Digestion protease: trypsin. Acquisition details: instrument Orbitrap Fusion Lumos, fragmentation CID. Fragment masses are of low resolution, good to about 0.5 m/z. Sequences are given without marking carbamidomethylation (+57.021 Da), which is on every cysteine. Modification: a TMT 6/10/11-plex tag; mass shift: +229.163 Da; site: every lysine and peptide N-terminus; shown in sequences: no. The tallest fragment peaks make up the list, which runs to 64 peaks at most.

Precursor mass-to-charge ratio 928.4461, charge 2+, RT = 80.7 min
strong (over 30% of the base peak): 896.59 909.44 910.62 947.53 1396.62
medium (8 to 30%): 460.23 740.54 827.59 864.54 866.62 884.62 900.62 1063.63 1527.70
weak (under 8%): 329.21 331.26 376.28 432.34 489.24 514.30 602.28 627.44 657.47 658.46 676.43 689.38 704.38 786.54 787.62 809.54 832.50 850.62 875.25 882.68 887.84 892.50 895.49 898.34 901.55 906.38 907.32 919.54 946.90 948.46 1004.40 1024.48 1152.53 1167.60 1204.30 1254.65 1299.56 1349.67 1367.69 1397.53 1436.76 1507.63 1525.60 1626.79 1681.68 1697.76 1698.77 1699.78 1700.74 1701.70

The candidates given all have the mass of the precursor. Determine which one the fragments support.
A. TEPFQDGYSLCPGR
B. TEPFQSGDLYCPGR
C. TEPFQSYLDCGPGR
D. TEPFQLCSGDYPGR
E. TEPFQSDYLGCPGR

TEPFQDGYSLCPGR, candidate A. In terms of matched b and y ions, the counts are 21 for A, 16 for B, 13 for C, 13 for D and 15 for E.

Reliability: firm
Identified fragments: 329.21 = y3; 489.24 = y4; 602.28 = y5; 689.38 = y6; 909.44 = y8; 1024.48 = y9; 1152.53 = y10; 1396.62 = y12; 1525.60 = y13; 331.26 = b1; 460.23 = b2; 704.38 = b4; 832.50 = b5; 947.53 = b6; 1004.40 = b7; 1167.60 = b8; 1254.65 = b9; 1367.69 = b10; 1527.70 = b11; 1681.68 = b13; 892.50 = y8-NH3; 1507.63 = y13-H2O; 1349.67 = b10-H2O; 432.34 = a2; 948.46 = b6 iso1; 1397.53 = y12 iso1